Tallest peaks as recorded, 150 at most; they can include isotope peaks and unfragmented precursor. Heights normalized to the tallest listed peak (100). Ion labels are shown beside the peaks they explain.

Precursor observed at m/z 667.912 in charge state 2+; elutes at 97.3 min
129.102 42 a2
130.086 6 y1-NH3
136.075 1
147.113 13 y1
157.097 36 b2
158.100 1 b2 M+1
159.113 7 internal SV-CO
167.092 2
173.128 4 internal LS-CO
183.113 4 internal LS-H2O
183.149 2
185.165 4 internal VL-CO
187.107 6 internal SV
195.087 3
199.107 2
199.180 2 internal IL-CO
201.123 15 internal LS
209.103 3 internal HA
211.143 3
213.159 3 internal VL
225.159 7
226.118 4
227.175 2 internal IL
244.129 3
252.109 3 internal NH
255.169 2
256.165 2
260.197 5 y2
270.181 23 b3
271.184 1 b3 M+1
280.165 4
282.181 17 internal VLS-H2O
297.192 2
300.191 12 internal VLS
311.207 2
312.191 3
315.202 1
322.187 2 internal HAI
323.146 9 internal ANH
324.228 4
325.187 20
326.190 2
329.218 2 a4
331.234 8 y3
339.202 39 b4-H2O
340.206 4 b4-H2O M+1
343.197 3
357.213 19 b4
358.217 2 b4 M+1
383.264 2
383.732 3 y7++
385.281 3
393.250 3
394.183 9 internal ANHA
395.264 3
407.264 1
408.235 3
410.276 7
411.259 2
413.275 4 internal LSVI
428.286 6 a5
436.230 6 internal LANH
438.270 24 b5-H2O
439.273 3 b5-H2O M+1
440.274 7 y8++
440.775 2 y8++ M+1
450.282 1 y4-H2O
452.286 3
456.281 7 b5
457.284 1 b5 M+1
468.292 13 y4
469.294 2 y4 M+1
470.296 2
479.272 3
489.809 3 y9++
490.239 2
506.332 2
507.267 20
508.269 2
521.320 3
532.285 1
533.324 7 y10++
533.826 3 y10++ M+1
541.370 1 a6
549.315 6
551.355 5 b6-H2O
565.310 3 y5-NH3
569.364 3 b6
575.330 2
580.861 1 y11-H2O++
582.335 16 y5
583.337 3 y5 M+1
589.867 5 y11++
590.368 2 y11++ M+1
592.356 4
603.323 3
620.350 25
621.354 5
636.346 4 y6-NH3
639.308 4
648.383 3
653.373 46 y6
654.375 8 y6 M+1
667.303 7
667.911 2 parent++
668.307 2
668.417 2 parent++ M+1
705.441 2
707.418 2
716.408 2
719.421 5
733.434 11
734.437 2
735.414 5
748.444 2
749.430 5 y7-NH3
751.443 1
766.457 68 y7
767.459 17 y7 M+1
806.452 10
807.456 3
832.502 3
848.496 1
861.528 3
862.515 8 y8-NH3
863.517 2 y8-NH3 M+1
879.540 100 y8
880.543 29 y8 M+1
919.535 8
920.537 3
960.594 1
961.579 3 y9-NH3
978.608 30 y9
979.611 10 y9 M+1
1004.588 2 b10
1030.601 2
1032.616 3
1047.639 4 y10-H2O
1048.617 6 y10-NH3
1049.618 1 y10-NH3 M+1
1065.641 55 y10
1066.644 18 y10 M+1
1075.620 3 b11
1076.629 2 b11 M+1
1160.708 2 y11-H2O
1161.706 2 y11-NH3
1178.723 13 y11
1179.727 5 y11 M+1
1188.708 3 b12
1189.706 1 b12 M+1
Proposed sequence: GVLSVILANHAIK - 0.99
Molecular formula: C61H107N17O16 | Theoretical neutral mass: 1333.8082 Da | Matched intensity: 77% | Backbone bonds with an ion: 11 of 12 | Neutral mass: 1333.809 Da | Order not shown by the fragments: G1-V2

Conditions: enzyme=trypsin. Instrument and fragmentation method: Orbitrap Exploris 480, HCD.